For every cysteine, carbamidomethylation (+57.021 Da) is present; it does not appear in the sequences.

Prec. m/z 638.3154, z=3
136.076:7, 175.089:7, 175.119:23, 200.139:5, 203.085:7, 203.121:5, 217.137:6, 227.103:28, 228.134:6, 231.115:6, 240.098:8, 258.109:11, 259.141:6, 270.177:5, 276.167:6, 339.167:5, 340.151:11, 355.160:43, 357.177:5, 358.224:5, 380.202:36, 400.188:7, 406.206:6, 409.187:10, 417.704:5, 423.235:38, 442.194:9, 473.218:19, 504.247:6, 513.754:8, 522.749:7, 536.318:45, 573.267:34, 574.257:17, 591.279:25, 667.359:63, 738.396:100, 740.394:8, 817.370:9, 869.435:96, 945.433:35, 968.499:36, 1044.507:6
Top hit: QEVFSPEQVMAMLFTR (confidence 99%)
Modifications: none
Formula: C85H133N21O25S2
Theoretical neutral mass: 1911.9223 Da
Mass error: +1.1 ppm
Share of listed intensity explained: 85%
Backbone bonds with an ion: 13 of 15
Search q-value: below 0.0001
Species: Nematostella vectensis
Neutral mass: 1911.924 Da
Order not fixed by the main ion series: Q1-E2, P6-E7
Peak labels: 175.119 y1, 276.167 y2, 423.235 y3, 536.318 y4, 667.359 y5, 738.396 y6, 869.435 y7, 968.499 y8, 258.109 b2, 357.177 b3, 504.247 b4, 591.279 b5, 817.370 b7, 945.433 b8, 1044.507 b9, 259.141 y2-NH3, 406.206 y3-NH3, 240.098 b2-H2O, 339.167 b3-H2O, 340.151 b3-NH3, 573.267 b5-H2O, 574.257 b5-NH3, 175.089 internal MA-CO, 200.139 internal QV-CO, 203.085 internal MA, 203.121 internal VM-CO, 227.103 internal PE, 228.134 internal QV, 231.115 internal VM, 355.160 internal PEQ, 442.194 internal SPEQ

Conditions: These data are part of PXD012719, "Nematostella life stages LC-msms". Derived from Nematostella vectensis. Protein digestion was performed with trypsin. Fragment spectra were generated by HCD and measured on Q Exactive.